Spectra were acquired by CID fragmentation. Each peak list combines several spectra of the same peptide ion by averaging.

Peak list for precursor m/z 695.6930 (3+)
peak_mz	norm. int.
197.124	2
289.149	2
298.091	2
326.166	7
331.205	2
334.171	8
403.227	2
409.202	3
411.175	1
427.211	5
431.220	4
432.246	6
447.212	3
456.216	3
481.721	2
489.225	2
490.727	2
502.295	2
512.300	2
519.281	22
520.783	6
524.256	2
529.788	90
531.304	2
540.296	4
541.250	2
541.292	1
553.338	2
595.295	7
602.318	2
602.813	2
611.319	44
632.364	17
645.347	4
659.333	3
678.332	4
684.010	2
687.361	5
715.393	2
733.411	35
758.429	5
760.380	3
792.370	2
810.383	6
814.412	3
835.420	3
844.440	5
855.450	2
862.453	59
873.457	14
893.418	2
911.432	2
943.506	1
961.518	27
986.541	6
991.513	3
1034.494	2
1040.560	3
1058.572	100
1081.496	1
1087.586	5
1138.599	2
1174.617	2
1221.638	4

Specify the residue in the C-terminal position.
K = lysine.

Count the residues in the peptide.
Length: 19 residues.

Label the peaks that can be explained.
432.246  y4
531.304  y5
645.347  y6
758.429  y7
873.457  y8
986.541  y9
1087.586  y10
1174.617  y11
298.091  b2
411.175  b3
524.256  b4
595.295  b5
810.383  b7
911.432  b8
456.216  b8 2+
855.450  y8-H2O
289.149  b5-H2O 2+
678.332  b6-H2O
792.370  b7-H2O
893.418  b8-H2O
447.212  b8-H2O 2+
490.727  b9-H2O 2+
1081.496  b10-H2O
541.250  b10-H2O 2+

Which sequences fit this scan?
HC[+57.0215]ILATNTSTIDLNVVGEK, 99%